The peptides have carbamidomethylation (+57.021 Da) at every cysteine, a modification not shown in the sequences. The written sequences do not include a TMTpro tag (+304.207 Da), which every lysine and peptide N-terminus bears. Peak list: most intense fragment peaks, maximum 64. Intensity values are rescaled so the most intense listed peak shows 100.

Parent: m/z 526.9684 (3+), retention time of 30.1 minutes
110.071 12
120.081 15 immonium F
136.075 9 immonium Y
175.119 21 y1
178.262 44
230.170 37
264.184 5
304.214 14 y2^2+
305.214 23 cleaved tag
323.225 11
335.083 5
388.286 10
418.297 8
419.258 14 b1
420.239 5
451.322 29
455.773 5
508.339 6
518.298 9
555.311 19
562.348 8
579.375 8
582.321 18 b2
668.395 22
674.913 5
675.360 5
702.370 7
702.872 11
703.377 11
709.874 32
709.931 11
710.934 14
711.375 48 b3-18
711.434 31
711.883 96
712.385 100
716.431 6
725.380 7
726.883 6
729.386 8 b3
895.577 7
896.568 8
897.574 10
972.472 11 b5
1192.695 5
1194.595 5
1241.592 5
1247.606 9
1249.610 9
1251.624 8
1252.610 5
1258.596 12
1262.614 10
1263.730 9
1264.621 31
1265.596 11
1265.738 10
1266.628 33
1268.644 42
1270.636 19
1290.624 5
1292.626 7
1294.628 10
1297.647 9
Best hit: NYFNEKR
Confidence: probable
Formula: C59[13C]14H113N15[15N]4O19
Precursor mass error: +1.4 ppm
Bonds covered: 5 of 6
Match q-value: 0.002
Protein match: Small ribosomal subunit protein mS31 (Mrps31, Q61733)
Protein positions: 367-373
Precursor neutral mass: 1577.883 Da
Residues the ladder does not order: N4-E5

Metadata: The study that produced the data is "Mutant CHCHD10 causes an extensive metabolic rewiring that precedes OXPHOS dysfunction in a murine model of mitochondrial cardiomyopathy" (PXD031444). Source organism: Mus musculus. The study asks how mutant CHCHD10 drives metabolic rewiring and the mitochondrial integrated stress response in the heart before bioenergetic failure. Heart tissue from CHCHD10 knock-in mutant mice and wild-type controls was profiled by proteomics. Sample details: material: heart. Proteolysis was carried out with trypsin. Tandem mass spectra were obtained on Orbitrap Fusion Lumos by means of HCD fragmentation.